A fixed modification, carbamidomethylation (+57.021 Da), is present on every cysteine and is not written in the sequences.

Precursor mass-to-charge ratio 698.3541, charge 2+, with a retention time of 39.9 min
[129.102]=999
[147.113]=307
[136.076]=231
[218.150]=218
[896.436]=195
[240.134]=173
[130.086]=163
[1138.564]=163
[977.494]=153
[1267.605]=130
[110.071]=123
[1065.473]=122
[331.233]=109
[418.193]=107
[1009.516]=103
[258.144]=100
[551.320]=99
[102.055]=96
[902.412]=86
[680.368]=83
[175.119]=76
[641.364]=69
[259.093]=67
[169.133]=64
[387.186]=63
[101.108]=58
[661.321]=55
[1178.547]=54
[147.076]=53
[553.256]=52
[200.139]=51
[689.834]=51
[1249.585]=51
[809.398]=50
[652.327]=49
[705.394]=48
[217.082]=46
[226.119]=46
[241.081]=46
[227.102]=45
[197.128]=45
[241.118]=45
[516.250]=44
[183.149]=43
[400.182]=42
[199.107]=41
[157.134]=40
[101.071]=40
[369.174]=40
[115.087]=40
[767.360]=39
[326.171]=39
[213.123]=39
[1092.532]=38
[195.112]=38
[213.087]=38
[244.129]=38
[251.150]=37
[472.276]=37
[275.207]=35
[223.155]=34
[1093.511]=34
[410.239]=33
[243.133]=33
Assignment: KEELSEEGYLAK
Match confidence: 99%
Modifications: none; Monoisotopic mass: 1394.6929 Da; Precursor error: +0.5 ppm; Share of listed intensity explained: 70%; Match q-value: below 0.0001; Organism: Homo sapiens
Peaks accounted for:
ion	m/z
y1-18	129.102
y1	147.113
imm(Y)	136.076
y2	218.150
y8	896.436
b2-18	240.134
y1-17	130.086
y10	1138.564
y11	1267.605
b9	1065.473
y3	331.233
y9	1009.516
b2	258.144
y5	551.320
imm(E)	102.055
b8	902.412
y6	680.368
internal EE	259.093
b3	387.186
a1	101.108
b10	1178.547
y2-18	200.139
parent-17^2+	689.834
b11	1249.585
y7	809.398
internal SE	217.082
internal EE-18	241.081
b2-17	241.118
b3-18	369.174
internal EL	243.133

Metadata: Sample organism: Homo sapiens. Recorded for this sample: strain: VCaP; material: prostate cancer cell line. Cleavage enzyme: trypsin. The fragmentation method was HCD, and the measurements were made on Q Exactive Plus.